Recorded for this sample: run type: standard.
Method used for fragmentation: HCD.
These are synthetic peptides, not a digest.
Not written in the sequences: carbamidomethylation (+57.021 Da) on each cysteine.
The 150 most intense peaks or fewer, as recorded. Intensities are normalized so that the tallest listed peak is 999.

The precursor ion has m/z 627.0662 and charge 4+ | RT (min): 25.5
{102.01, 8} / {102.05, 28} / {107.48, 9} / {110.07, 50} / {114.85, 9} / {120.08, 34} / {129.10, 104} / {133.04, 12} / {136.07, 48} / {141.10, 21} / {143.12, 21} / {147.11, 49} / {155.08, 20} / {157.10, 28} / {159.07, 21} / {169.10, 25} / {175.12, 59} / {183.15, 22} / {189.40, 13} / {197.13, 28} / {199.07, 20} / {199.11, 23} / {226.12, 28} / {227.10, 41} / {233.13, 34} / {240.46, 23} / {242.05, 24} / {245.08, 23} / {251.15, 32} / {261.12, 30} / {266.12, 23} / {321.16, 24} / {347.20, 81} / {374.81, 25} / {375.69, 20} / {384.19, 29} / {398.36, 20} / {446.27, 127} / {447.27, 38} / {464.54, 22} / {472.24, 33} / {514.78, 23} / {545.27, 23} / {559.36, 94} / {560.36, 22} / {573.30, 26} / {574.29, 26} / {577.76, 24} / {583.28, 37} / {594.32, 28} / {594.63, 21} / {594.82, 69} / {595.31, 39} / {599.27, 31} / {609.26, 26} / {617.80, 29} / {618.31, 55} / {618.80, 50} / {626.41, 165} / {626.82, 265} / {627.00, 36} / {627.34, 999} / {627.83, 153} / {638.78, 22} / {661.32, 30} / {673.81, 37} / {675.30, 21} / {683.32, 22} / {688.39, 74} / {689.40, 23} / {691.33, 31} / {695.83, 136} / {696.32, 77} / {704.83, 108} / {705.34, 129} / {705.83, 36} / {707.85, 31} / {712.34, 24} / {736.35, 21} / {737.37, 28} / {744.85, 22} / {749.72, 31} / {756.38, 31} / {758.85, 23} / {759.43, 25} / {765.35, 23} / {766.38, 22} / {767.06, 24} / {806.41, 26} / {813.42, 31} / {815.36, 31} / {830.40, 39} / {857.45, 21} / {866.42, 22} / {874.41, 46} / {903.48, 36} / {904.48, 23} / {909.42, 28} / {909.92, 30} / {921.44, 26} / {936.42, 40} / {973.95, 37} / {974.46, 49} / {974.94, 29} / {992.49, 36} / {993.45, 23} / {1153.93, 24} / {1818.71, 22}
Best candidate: AGHDQEGVGAARATSPPGSAEIVATR
Estimated confidence: 90%
Modified residues: none
Elemental formula: C103H169N35O38
Theoretical neutral mass: 2504.2368 Da
Bonds covered: 12 of 25
Precursor neutral mass: 2504.236 Da
Peak identities: Imm-E 102.05 | Imm-H 110.07 | y1 175.12 | b3 266.12 | y3 347.20 | y4 446.27 | y4 iso1 447.27 | y5 559.36 | y5 iso1 560.36 | b14^2 661.32 | y6 688.39 | y6 iso1 689.40 | b15-18^2 695.83 | b15-18^2 iso1 696.32 | b15^2 704.83 | b16-17^2 744.85 | y7 759.43 | b18^2 830.40 | y9 903.48 | y9 iso1 904.48 | b20^2 909.42 | b20^2 iso1 909.92 | b21^2 973.95 | b21^2 iso1 974.46 | b11 993.45